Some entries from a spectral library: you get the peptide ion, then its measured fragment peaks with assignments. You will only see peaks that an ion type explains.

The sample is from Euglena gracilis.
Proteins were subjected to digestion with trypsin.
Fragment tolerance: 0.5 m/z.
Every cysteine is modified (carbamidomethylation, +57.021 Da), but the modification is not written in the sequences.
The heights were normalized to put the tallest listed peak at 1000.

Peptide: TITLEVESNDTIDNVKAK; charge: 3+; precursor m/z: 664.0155
[346.21,297] y3,[429.23,201] b4,[445.29,135] y4,[502.25,152] y9^2+,[540.28,124] b5-H2O
[559.33,139] y5,[674.36,473] y6,[717.35,176] y13^2+,[781.37,452] y14^2+,[888.94,1000] y16^2+
[1003.54,149] y9,[1204.61,142] y11
Certainty: near certain

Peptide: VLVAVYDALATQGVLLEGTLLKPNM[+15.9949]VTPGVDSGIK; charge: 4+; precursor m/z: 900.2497
[383.23,423] b4,[386.68,129] y8^2+,[482.31,286] b5,[645.37,237] b6,[665.82,202] y13^2+
[729.86,198] y14^2+,[760.40,151] b7,[772.40,694] y8,[773.40,240] y8 M+1,[831.45,192] b8
[893.48,205] y17^2+,[898.12,135] b18-H2O^2+,[921.99,1000] y18^2+,[944.53,450] b9,[945.53,253] b9 M+1
[987.01,693] y19^2+,[1015.58,187] b10,[1043.06,729] y20^2+,[1061.77,129] b21-H2O^2+,[1100.10,444] y21^2+
[1242.17,241] y24^2+
Certainty: near certain